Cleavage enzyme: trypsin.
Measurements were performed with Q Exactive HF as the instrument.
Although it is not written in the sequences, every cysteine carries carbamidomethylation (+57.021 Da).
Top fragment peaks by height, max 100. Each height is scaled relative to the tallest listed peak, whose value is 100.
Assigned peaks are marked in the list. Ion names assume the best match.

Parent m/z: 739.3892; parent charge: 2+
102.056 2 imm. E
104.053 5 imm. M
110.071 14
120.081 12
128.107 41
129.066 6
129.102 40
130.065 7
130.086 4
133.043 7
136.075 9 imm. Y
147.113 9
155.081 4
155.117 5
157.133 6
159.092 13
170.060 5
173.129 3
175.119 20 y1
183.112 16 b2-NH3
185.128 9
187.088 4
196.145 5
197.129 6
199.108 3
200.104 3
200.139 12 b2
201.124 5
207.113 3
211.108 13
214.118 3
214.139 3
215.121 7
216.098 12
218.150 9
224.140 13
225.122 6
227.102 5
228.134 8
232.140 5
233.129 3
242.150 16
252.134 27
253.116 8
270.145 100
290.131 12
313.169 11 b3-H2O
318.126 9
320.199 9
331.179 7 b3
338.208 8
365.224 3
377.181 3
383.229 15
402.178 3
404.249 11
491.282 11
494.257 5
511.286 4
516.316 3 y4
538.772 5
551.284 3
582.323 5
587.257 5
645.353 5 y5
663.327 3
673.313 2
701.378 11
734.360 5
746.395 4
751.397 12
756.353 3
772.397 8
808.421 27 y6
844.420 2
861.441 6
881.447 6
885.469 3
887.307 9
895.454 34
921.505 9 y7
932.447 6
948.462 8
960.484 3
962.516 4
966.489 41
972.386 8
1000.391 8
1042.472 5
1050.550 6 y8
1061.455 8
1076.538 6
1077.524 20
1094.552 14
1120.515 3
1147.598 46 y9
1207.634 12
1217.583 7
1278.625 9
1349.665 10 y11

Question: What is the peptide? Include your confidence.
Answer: KAMPELYELVER
Conf.: 0.99
Other candidates: none close

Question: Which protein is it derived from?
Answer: alpha-L-fucosidase (DPMN_150076, A0A9D4J5Y6), residues 181 to 192.

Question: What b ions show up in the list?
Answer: b2 and b3.

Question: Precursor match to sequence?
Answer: Compared with the calculated m/z (739.3896), the error amounts to -0.5 ppm.

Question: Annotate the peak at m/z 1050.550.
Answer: It is y8 at m/z 1050.550: the last 8 residues (ELYELVER), charge 1+.